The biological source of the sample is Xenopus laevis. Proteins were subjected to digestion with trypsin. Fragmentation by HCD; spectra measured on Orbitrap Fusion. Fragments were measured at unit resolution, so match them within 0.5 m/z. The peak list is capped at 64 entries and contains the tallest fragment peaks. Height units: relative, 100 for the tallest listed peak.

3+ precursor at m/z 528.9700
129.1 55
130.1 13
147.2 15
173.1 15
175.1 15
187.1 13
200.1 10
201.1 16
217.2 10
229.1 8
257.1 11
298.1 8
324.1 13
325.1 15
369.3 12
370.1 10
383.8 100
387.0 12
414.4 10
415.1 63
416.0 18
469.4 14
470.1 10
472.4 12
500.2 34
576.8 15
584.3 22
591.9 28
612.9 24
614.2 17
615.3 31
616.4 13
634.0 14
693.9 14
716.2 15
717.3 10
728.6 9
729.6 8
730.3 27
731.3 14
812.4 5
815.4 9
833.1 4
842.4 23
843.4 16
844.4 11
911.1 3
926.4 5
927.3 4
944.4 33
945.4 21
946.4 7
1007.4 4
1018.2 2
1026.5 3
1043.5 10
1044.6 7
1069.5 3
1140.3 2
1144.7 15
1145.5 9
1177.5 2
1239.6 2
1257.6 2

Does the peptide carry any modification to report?
No modifications to list.

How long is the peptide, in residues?
Residues: 17.

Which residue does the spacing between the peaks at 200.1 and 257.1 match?
A difference of 57.0 is observed; it matches glycine (G), residue mass 57.0.

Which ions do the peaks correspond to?
- b(2) or y(1)-H2O, 129.1
- y(1), 147.2
- b(3), 200.1
- y(2)-NH3 or a(4), 229.1
- b(4), 257.1
- y(6), 615.3
- y(6) iso1, 616.4
- y(14) 2+, 693.9
- y(7), 730.3
- y(7) iso1, 731.3
- y(9)-H2O, 926.4
- y(9)-H2O iso1, 927.3
- y(9), 944.4
- y(9) iso1, 945.4
- y(10)-NH3, 1026.5
- y(10), 1043.5
- y(10) iso1, 1044.6
- y(11), 1144.7
- y(11) iso1, 1145.5
- y(12)-H2O, 1239.6
- y(12), 1257.6

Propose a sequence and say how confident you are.
AGAGALTVTIDGPSKVK - 99%

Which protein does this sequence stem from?
Filamin-A isoform X1 (LOC108699999, A0A8J1LP05), residues 2454 to 2470 (other genes whose proteins hold it: 2).

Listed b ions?
b3 and b4.

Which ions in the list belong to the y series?
y1, y6, y7, y9, y10, y11, y12 and y14.